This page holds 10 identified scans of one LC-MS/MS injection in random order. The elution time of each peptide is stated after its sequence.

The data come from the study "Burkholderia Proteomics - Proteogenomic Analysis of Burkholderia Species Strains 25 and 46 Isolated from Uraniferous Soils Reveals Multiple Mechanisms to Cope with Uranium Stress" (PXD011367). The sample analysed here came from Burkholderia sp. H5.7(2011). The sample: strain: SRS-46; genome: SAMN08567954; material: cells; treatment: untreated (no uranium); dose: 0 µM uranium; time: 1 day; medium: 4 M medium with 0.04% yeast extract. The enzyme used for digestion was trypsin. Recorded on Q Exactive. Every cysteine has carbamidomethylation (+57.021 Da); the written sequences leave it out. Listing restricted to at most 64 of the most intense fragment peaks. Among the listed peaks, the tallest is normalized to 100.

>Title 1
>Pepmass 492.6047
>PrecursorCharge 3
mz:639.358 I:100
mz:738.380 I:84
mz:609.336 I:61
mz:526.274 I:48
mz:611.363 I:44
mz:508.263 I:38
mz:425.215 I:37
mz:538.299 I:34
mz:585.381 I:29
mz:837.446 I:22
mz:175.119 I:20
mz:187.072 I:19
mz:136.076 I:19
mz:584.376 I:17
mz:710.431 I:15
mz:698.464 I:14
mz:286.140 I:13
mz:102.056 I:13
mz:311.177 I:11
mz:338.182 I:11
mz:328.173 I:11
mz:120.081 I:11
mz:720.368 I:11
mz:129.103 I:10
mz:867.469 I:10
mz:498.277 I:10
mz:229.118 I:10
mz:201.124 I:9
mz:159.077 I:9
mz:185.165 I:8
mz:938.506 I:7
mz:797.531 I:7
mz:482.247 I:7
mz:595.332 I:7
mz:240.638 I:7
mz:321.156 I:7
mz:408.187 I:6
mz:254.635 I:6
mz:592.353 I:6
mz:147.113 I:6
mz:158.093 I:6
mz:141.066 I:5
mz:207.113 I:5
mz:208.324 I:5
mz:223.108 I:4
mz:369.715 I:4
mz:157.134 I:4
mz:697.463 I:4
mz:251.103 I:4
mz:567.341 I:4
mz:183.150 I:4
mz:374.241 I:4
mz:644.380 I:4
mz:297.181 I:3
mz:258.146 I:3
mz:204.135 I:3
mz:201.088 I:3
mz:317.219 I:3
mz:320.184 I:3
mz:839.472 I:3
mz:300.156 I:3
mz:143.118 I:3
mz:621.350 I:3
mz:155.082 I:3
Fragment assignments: y1+ +R at 175.12, y2+ +Y at 338.18, y3+ +S at 425.22, y4+ +L at 538.30, y5+ +A at 609.34, y6+ +E at 738.38, y7+ +V at 837.45, b4+ at 328.17, b6+ +PT at 526.27, b7+ +L at 639.36, b7++ at 320.18, b8++ +V at 369.72, b9+ +E at 867.47, b10+ +A at 938.51, y1-NH3+ at 158.09, y2-NH3+ at 321.16, y3-NH3+ at 408.19, y6-H2O+ at 720.37, b6-H2O+ at 508.26, b6-H2O++ at 254.64, b7-H2O+ at 621.35, b7-H2O++ at 311.18, a6+ at 498.28, a7+ at 611.36, a9+ at 839.47, internal GP at 155.08, internal EA at 201.09, internal LS at 201.12, internal SY-CO at 223.11, internal VE at 229.12, internal SY at 251.10, internal VEA at 300.16, E immonium at 102.06, Y immonium at 136.08
Candidates, best first:
- RGGGPTLVEALSYR: very high
Elution time: 37.0 minutes

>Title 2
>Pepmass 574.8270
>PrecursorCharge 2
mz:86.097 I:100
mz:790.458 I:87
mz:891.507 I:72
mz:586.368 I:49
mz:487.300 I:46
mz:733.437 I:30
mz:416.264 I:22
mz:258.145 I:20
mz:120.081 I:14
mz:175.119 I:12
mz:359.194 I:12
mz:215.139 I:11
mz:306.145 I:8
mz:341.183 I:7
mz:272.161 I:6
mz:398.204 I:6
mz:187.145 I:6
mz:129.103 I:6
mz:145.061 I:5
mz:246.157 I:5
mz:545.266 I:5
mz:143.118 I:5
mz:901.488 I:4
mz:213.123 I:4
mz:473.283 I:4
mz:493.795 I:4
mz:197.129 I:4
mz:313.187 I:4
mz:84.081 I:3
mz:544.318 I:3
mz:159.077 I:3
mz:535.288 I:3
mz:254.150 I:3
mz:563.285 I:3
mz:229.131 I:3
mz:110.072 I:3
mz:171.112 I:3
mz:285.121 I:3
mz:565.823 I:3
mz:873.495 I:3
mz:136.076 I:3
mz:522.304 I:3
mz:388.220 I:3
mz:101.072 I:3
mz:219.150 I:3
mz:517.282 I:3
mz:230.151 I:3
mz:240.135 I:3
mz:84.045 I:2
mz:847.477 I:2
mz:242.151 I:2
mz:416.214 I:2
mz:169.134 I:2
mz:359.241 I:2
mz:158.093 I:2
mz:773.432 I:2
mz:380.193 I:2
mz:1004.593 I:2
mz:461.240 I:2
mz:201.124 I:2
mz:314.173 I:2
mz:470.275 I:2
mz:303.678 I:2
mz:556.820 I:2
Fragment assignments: y1+ +R at 175.12, y2+ +A at 246.16, y3+ +L at 359.24, y4+ +G at 416.26, y5+ +A at 487.30, y6+ +V at 586.37, y7+ +F at 733.44, y8+ +G at 790.46, y9+ +T at 891.51, y10+ +L at 1004.59, b2+ +SG at 145.06, b3+ +L at 258.15, b4+ +T at 359.19, b5+ +G at 416.21, b6+ +F at 563.29, y1-NH3+ at 158.09, y2-NH3+ at 229.13, y5-NH3+ at 470.28, y8-NH3+ at 773.43, y9-H2O+ at 873.50, y10-H2O++ at 493.80, y11-H2O++ at 522.30, b3-H2O+ at 240.14, b4-H2O+ at 341.18, b5-H2O+ at 398.20, a3+ at 230.15, a5+ at 388.22, a6+ at 535.29, p-H2O++ at 565.82, internal GL-CO at 143.12, internal TG at 159.08, internal GL at 171.11, internal LT-CO at 187.15, internal LT-H2O at 197.13, internal LT at 215.14, internal AGL at 242.15, internal GLT-H2O at 254.15, internal GLT at 272.16, internal TGF at 306.15, internal AGLA at 313.19, L/I immonium at 86.10, F immonium at 120.08
Candidates, best first:
- SGLTGFVAGLAR: very high
Elution time: 43.3 minutes

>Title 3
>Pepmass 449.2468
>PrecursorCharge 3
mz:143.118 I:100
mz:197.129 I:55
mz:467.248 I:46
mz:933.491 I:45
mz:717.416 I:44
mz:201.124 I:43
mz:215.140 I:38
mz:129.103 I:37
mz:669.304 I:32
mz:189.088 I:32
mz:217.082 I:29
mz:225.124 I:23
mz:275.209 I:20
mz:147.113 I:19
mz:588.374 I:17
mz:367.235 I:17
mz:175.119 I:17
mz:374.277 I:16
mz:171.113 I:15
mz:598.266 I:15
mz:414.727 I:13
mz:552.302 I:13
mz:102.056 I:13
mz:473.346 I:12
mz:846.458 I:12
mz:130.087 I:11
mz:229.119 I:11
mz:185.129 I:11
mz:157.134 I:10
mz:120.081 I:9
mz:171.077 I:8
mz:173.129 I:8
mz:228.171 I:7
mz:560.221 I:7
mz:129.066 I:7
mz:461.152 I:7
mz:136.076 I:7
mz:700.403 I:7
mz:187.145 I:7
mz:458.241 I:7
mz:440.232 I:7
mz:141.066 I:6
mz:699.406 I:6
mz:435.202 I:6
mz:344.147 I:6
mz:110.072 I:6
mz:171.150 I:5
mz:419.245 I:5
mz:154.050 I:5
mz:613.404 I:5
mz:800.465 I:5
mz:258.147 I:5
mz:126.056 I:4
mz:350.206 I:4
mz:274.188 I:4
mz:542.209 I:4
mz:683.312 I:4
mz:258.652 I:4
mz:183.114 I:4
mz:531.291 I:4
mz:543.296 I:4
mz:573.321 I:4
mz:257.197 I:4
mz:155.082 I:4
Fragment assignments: y1+ +K at 147.11, y2+ +K at 275.21, y3+ +V at 374.28, y4+ +V at 473.35, y6+ +DE at 717.42, y7+ +E at 846.46, y8+ +S at 933.49, y8++ at 467.25, y10++ +GI at 552.30, y1-H2O+ at 129.10, y1-NH3+ at 130.09, y2-H2O+ at 257.20, y6-H2O+ at 699.41, y6-H2O++ at 350.21, y7-H2O++ at 414.73, y8-H2O++ at 458.24, y10-H2O++ at 543.30, b2-H2O+ at 225.12, a1+ at 102.06, a2+ at 215.14, internal GIS at 258.15, internal DEV at 344.15, internal SEDE at 461.15
Candidates, best first:
- ELGISEDEVVKK: high
Elution time: 30.3 minutes

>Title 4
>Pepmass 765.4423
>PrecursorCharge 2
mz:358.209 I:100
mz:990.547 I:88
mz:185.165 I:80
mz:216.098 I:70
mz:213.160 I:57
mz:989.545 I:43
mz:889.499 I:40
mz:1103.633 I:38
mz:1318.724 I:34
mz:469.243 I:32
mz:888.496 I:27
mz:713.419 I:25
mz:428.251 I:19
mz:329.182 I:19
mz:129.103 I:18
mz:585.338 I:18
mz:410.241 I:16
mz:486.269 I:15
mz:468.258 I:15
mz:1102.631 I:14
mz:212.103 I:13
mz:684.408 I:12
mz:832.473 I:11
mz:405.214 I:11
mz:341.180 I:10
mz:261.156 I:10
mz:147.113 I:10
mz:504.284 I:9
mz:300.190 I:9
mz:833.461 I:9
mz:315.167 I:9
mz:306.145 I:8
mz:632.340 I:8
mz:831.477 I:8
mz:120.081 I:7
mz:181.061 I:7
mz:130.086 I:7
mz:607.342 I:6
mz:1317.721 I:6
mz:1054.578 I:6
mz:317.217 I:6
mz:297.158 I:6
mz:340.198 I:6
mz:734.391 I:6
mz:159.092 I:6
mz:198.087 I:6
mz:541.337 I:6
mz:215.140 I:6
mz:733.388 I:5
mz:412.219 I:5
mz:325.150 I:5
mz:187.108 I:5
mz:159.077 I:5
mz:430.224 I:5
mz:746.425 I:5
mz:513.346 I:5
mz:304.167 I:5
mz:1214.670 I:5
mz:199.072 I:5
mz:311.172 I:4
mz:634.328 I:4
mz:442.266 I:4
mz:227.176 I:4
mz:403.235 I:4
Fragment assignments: y1+ +K at 147.11, y2+ +N at 261.16, y3+ +P at 358.21, y4+ +Q at 486.27, y5+ +V at 585.34, y6+ +V at 684.41, y7+ +F at 831.48, y8+ +G at 888.50, y9+ +T at 989.55, y10+ +I at 1102.63, y12+ +SQ at 1317.72, b2+ +LV at 213.16, b3+ +S at 300.19, b4+ +Q at 428.25, b5+ +I at 541.34, y1-H2O+ at 129.10, y1-NH3+ at 130.09, y3-H2O+ at 340.20, y3-NH3+ at 341.18, y4-H2O+ at 468.26, y4-NH3+ at 469.24, b4-H2O+ at 410.24, a2+ at 185.17, internal TG at 159.08, internal VS at 187.11, internal SQ-H2O at 198.09, internal PN at 212.10, internal IT at 215.14, internal SQ at 216.10, internal VSQ-H2O at 297.16, internal GFV at 304.17, internal TGF at 306.15, internal SQI-H2O at 311.17, internal VSQ at 315.17, internal SQI at 329.18, internal GFVV at 403.24, internal TGFV at 405.21, F immonium at 120.08
Candidates, best first:
- LVSQITGFVVQPNK: very high
Elution time: 40.4 minutes

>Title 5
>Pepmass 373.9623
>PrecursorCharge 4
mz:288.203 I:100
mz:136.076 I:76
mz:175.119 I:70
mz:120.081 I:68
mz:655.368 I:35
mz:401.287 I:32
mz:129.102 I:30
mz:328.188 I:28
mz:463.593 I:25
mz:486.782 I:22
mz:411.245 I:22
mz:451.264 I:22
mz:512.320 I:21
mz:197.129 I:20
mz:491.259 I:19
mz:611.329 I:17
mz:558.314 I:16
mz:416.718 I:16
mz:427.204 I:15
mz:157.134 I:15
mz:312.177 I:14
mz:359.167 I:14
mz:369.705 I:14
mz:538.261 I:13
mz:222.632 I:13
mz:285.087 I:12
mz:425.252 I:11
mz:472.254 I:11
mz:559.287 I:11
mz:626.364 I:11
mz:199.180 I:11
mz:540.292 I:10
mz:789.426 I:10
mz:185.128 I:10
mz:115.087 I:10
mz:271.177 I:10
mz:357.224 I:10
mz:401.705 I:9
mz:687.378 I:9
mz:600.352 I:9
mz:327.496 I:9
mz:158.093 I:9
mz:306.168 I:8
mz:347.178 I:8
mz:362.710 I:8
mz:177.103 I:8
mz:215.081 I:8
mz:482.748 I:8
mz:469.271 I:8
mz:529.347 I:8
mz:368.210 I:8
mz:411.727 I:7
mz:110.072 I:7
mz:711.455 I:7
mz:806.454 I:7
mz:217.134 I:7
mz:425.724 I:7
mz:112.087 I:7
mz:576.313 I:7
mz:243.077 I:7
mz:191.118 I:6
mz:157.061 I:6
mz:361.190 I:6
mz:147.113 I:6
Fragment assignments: y1+ +R at 175.12, y2+ +L at 288.20, y3+ +L at 401.29, y4+ +Q at 529.35, y6+ +YN at 806.45, y11+++ at 469.27, b3+ +SDR at 359.17, b4+ +I at 472.25, b5+ +S at 559.29, b6+ +K at 687.38, b7++ +Y at 425.72, b8++ +N at 482.75, y1-NH3+ at 158.09, y2-NH3+ at 271.18, y4-NH3+ at 512.32, y5-NH3+ at 626.36, y6-NH3+ at 789.43, b7-H2O++ at 416.72, b9-NH3++ at 538.26, p-NH3++++ at 369.71, internal RIS at 357.22, R-NH3 immonium at 112.09, Y immonium at 136.08
Candidates, best first:
- SDRISKYNQLLR: very high
Elution time: 29.3 minutes

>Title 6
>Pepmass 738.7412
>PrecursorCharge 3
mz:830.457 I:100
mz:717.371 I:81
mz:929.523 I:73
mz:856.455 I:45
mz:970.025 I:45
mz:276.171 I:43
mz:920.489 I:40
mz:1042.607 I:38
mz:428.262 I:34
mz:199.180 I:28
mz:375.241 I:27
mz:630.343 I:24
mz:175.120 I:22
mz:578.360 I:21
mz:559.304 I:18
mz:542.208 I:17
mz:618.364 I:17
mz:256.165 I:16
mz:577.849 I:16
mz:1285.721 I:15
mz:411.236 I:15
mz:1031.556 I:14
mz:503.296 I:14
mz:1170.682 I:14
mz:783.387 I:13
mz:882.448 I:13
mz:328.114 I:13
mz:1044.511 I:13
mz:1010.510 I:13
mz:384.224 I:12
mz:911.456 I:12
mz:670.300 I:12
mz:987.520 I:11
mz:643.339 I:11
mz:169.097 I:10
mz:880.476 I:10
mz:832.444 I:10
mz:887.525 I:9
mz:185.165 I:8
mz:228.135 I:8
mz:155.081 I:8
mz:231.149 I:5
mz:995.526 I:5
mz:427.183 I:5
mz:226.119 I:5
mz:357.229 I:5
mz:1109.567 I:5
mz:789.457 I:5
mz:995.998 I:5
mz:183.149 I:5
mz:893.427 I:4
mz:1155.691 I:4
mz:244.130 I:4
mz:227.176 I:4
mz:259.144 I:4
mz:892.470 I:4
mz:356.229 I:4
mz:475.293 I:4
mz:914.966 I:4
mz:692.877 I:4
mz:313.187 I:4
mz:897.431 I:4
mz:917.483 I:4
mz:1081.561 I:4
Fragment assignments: y1+ +R at 175.12, y4+ +PGV at 428.26, y5+ +M at 559.30, y6+ +A at 630.34, y7+ +S at 717.37, y8+ +L at 830.46, y9+ +V at 929.52, y10+ +L at 1042.61, y11+ +K at 1170.68, y12+ +D at 1285.72, y16++ at 856.46, y18++ +GA at 920.49, y19++ +V at 970.03, b2+ +FK at 276.17, b3+ +V at 375.24, b5+ +GA at 503.30, b10+ at 1044.51, b12++ +KL at 643.34, b13++ +V at 692.88, y4-NH3+ at 411.24, b2-NH3+ at 259.14, b3-H2O+ at 357.23, b9-H2O+ at 911.46, internal PG at 155.08, internal AP at 169.10, internal GAP at 226.12, internal VGA at 228.14, internal DK at 244.13, internal PDD at 328.11, internal KVGA at 356.23, internal PDDV at 427.18, internal PDDVD at 542.21, internal PDDVDK at 670.30
Candidates, best first:
- FKVGAPDDVDKLVLSAMPGVR: very high
Elution time: 48.7 minutes

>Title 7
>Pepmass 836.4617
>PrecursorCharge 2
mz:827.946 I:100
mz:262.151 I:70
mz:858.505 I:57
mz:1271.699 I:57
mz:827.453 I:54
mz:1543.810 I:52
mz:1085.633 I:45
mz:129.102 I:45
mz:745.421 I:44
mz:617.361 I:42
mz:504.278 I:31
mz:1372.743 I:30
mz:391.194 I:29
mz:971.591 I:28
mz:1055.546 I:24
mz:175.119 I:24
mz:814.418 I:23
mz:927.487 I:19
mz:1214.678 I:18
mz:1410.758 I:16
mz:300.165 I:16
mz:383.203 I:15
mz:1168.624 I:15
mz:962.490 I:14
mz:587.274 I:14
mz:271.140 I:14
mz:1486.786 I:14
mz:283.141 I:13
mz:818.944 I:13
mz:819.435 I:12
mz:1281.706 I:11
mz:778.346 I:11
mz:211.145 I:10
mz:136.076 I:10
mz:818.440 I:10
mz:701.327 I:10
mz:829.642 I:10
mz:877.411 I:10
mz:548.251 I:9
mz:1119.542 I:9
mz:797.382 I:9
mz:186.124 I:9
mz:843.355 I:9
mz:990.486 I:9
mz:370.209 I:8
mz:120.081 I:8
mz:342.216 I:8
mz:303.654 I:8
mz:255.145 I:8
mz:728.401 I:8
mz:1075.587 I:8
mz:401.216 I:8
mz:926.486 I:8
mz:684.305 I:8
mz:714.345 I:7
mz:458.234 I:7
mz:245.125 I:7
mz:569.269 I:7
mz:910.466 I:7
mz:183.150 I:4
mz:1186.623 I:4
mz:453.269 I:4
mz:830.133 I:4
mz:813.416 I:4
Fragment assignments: y1+ +R at 175.12, y2+ +S at 262.15, y3+ +E at 391.19, y4+ +L at 504.28, y5+ +L at 617.36, y6+ +Q at 745.42, y7+ +L at 858.51, y8+ +L at 971.59, y9+ +N at 1085.63, y10+ +E at 1214.68, y11+ +G at 1271.70, y12+ +T at 1372.74, y13+ +N at 1486.79, y14+ +G at 1543.81, b2+ +KG at 186.12, b3+ +N at 300.17, b4+ +T at 401.22, b5+ +G at 458.23, b6+ +E at 587.27, b7+ +N at 701.33, b9+ +LL at 927.49, b10+ +Q at 1055.55, b11+ +L at 1168.62, b12+ +L at 1281.71, b13+ +E at 1410.76, y2-NH3+ at 245.13, y6-NH3+ at 728.40, b3-NH3+ at 283.14, b4-H2O+ at 383.20, b6-H2O+ at 569.27, b7-NH3+ at 684.31, b8-NH3+ at 797.38, b9-NH3+ at 910.47, p-H2O++ at 827.45, p-NH3++ at 827.95
Candidates, best first:
- KGNTGENLLQLLESR: very high
Further peaks fit a co-eluting peptide: VGNVVQIGSDAWVISK, 2+, precursor 836.46. Ions: b3+ at 271.14, b4+ at 370.21, y7+ at 818.44, y9+ at 962.49
Elution time: 45.6 minutes

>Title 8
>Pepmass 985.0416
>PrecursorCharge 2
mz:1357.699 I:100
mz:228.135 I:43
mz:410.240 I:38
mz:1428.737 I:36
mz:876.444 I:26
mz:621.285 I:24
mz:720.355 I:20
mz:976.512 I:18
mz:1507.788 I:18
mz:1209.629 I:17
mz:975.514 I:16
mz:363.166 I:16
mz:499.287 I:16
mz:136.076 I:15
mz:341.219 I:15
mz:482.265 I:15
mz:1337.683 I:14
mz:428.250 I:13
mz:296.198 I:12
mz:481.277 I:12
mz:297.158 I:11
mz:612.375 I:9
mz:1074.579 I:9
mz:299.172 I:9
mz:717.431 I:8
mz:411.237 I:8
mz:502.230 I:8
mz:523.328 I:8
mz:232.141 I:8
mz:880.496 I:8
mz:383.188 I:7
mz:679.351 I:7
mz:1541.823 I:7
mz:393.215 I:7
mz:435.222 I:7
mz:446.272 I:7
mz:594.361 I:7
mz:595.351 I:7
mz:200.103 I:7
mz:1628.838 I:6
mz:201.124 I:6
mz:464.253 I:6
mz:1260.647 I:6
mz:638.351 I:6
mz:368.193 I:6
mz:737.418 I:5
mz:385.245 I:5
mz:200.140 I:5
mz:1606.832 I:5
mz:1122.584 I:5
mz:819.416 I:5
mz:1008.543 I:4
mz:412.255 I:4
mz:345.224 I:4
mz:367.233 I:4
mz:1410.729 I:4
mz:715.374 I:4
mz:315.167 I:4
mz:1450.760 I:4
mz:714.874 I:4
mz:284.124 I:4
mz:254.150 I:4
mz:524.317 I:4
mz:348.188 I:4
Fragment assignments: y4+ at 348.19, y5+ +S at 435.22, y7+ +GE at 621.29, y8+ +V at 720.36, y9+ +V at 819.42, y10+ +G at 876.44, y11+ +V at 975.51, y12+ +V at 1074.58, y14+ +GE at 1260.65, y15+ +P at 1357.70, y15++ at 679.35, y16+ +A at 1428.74, y16++ at 714.87, y17+ +I at 1541.82, b2+ +IN at 228.14, b3+ +L at 341.22, b4+ +S at 428.25, b6+ +IA at 612.38, y16-H2O+ at 1410.73, b4-H2O+ at 410.24, b5-H2O+ at 523.33, b6-H2O+ at 594.36, b6-NH3+ at 595.35, a2+ at 200.14, internal LS at 201.12, internal PGE at 284.12, internal NLS-H2O at 297.16, internal NLS at 315.17, internal LSIA at 385.25, internal PGEVV at 482.27, y16++ M+1 at 715.37, y11+ M+1 at 976.51
Candidates, best first:
- INLSIAPGEVVGVVGESGSGK: very high
Further peaks fit a co-eluting peptide: QAYVGLDSDRFGTLTLGR, 2+, precursor 985.02. Ions: b2+ at 200.10, y2+ at 232.14, y3+ at 345.22, b3+ at 363.17, y4+ at 446.27, y7+ at 717.43, y12+ at 1337.68, y13+ at 1450.76, y14+ at 1507.79
Elution time: 46.3 minutes

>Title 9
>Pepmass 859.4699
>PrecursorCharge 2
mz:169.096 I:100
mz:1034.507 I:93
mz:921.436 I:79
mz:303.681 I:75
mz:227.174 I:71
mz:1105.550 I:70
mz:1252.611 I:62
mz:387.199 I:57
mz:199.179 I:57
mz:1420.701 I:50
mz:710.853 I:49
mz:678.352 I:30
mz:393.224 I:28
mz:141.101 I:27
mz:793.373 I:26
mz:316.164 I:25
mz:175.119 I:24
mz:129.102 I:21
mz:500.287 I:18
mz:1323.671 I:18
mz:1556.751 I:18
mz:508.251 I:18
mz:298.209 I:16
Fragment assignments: y1+ +R at 175.12, y3+ +AF at 393.22, y4+ +D at 508.25, y6+ +AV at 678.35, y7+ +D at 793.37, y8+ +Q at 921.44, y9+ +L at 1034.51, y10+ +A at 1105.55, y11+ +F at 1252.61, y12+ +A at 1323.67, y13+ +P at 1420.70, y13++ at 710.85, b2+ +LL at 227.17, b3+ +A at 298.21, a2+ at 199.18, internal AP-CO at 141.10, internal AP at 169.10, internal PAF at 316.16, internal APAF at 387.20
Candidates, best first:
- LLAPAFALQDAVDAFR: very high
Elution time: 56.1 minutes

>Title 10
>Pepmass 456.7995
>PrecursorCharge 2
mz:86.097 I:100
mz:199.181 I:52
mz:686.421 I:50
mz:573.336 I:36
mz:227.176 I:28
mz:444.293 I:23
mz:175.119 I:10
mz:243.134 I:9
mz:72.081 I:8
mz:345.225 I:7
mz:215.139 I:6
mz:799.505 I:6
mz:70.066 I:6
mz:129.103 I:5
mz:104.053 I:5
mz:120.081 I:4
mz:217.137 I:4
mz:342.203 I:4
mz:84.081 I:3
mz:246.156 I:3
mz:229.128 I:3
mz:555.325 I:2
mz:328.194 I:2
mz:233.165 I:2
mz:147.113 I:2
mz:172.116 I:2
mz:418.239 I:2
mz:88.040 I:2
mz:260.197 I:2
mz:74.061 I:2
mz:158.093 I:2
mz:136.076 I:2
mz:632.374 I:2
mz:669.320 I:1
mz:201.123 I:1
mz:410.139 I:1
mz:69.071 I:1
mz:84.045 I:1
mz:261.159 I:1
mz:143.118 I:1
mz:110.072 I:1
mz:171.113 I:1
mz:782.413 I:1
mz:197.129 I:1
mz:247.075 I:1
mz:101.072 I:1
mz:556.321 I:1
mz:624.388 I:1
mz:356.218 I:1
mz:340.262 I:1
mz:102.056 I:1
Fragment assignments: y1+ +R at 175.12, y2+ +A at 246.16, y3+ +V at 345.23, y4+ +V at 444.29, y5+ +E at 573.34, y6+ +I at 686.42, y7+ +L at 799.51, b2+ +LL at 227.18, b3+ +I at 340.26, y1-NH3+ at 158.09, y2-NH3+ at 229.13, y5-H2O+ at 555.33, a2+ at 199.18, internal VA-CO at 143.12, internal VA at 171.11, internal IE-CO at 215.14, internal IE at 243.13, internal IEV at 342.20, internal LIE at 356.22, V immonium at 72.08, E-H2O immonium at 84.05, L/I immonium at 86.10, E immonium at 102.06
Candidates, best first:
- LLIEVVAR: very high
Elution time: 38.2 minutes